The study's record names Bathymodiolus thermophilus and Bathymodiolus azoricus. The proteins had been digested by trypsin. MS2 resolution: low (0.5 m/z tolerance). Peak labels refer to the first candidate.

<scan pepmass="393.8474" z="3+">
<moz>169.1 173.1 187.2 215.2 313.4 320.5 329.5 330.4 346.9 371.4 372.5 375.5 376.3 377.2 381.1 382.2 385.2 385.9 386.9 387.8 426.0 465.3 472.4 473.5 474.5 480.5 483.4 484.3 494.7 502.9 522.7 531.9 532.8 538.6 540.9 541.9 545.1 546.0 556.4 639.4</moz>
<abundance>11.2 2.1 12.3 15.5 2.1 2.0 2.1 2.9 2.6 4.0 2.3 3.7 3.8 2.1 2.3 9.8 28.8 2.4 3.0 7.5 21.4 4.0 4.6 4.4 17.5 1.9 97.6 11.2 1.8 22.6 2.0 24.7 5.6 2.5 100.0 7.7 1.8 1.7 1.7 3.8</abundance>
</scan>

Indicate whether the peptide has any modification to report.
No.

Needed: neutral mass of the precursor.
It is 1178.520 Da, since (m/z − 1.00728) × 3 gives that value.

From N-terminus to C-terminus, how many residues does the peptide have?
11 residues in total.

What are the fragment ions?
m/z 371.4: y3
m/z 472.4: y4
m/z 346.9: y6++
m/z 426.0: y8++
m/z 483.4: y9++
m/z 540.9: y10++
m/z 215.2: b2
m/z 330.4: b3
m/z 531.9: y10-H2O++
m/z 187.2: a2

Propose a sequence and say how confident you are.
VDDGTGYTHSK
Est. probability: 99%

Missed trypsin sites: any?
No missed cleavages.

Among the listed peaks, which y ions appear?
y3, y4, y6, y8, y9 and y10.